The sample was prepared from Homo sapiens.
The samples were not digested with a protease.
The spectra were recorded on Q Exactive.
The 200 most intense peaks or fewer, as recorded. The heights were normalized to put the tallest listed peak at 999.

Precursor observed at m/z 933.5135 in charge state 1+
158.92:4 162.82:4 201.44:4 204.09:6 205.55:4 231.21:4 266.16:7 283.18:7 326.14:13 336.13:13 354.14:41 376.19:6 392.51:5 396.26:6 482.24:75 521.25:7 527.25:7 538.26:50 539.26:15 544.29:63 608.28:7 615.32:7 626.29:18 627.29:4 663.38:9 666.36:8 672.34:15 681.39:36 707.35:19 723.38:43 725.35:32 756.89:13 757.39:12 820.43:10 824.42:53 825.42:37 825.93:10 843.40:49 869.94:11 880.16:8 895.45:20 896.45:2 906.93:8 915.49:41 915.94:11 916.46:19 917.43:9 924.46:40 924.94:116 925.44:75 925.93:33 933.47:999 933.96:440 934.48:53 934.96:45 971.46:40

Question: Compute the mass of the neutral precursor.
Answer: 932.506 Da, obtained as 1 × (m/z − 1.00728).

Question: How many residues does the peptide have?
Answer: Residue count: 9.

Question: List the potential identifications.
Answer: LPGKPTSPH
How sure: 0.98

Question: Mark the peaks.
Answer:
  396.26 b4
  538.26 y5
  663.38 b7-H2O
  666.36 y6
  681.39 b7
  723.38 y7
  820.43 y8

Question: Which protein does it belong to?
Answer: Small integral membrane protein 14 (SMIM14, Q96QK8), residues 80 to 88.

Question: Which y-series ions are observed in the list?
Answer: y5, y6, y7 and y8.

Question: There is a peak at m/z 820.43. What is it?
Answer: m/z: 820.43 | Ion: y8 | Description: the last 8 residues (PGKPTSPH), charge 1+

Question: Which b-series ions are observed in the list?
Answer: b4 and b7.